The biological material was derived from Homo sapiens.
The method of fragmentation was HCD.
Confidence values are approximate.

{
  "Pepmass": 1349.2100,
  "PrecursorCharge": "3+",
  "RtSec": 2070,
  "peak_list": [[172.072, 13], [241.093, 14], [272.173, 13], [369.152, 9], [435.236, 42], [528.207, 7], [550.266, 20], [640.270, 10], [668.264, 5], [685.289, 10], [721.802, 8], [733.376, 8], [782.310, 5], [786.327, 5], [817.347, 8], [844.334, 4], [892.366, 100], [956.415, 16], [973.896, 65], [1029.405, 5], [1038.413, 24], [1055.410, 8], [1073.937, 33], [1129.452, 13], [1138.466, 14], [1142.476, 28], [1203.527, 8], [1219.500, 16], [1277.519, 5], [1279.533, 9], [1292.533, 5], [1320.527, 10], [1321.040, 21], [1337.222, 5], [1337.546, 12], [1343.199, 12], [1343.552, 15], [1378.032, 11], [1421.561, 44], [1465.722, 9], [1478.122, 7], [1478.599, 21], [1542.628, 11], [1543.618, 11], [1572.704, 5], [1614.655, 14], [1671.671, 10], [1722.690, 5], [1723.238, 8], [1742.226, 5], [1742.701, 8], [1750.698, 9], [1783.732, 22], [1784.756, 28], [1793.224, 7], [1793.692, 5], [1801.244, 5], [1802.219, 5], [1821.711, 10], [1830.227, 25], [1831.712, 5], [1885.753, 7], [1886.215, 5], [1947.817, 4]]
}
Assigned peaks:
272.173,y2 +PR
435.236,y3 +Y
550.266,y4 +D
956.415,y7 +YQD
1142.476,y9 +GE
1279.533,y10 +H
640.270,y10++
721.802,y11++ +Y
786.327,y12++ +E
1783.732,y14 +PD
892.366,y14++
973.896,y15++ +Y
1038.413,y16++ +E
1073.937,y17++ +A
1219.500,y19++ +YQ
1320.527,y21++ +SD
1378.032,y22++ +D
1421.561,y23++ +S
1542.628,y25++ +EI
1614.655,y27++ +GS
1671.671,y28++ +N
1750.698,y30++ +GT
1801.244,y31++ +T
172.072,b2 +NG
817.347,b9
1203.527,b13
1029.405,y16-H2O++
1129.452,y18-NH3++
241.093,b3-H2O
369.152,b4-H2O
528.207,b6-NH3
685.289,b8-H2O
1343.199,precursor-NH3+++
1321.040,y21++ iso1
Top hit: NGSQGTGTNGSEISDSDYQAEYPDEYHGEYQDDYPR picked at isotope +1, 90%
Calculated monoisotopic mass: 4043.6114 Da
Share of listed intensity explained: 71%
Cleavages seen: 22 of 35
Protein: Calponin-3 (CNN3, Q15417)
Organism: Homo sapiens
Observed mass: 4044.608 Da (M+1 peak)